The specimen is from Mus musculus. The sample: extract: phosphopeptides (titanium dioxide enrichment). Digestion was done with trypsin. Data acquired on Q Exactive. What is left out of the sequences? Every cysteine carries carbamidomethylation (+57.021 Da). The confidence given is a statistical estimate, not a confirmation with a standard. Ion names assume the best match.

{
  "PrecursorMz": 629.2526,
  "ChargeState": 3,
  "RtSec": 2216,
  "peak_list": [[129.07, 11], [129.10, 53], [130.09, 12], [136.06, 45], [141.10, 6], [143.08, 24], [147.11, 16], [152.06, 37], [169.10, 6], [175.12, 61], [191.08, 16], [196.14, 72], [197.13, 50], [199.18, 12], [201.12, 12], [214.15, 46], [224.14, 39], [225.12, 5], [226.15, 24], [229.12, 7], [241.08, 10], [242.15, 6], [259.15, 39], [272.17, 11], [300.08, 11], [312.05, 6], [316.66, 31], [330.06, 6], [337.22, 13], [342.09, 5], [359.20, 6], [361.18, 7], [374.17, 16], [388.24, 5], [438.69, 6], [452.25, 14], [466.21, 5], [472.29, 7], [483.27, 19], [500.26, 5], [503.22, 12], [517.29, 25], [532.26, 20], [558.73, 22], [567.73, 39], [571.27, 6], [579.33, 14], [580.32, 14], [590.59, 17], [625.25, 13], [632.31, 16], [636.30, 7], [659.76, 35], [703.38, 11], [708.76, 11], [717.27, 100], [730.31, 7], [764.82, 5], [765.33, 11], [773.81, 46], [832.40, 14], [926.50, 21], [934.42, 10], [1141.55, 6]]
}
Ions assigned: 175.12 (y1); 388.24 (y3); 517.29 (y4); 259.15 (y4^2+); 632.31 (y5); 316.66 (y5^2+); 374.17 (y6^2+); 438.69 (y7^2+); 503.22 (y8^2+); 567.73 (y9^2+); 625.25 (y10^2+); 242.15 (b2); 500.26 (y4-17); 730.31 (y6-17); 558.73 (y9-18^2+); 659.76 (y11-98^2+); 717.27 (y12-98^2+); 773.81 (y13-98^2+); 224.14 (b2-18); 225.12 (b2-17); 337.22 (b3-18); 452.25 (b4-18); 214.15 (a2); 201.12 (internal LD-28); 229.12 (internal LD)
Peptide matches:
- QLLDS(ph)DEEEDDEGRR, 99%
PTMs: phosphorylation on S5
Backbone bonds with an ion: 10 of 14
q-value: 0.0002
Precursor neutral mass: 1884.736 Da
Order not shown by the fragments: Q1-L2, L3-S5, G13-R14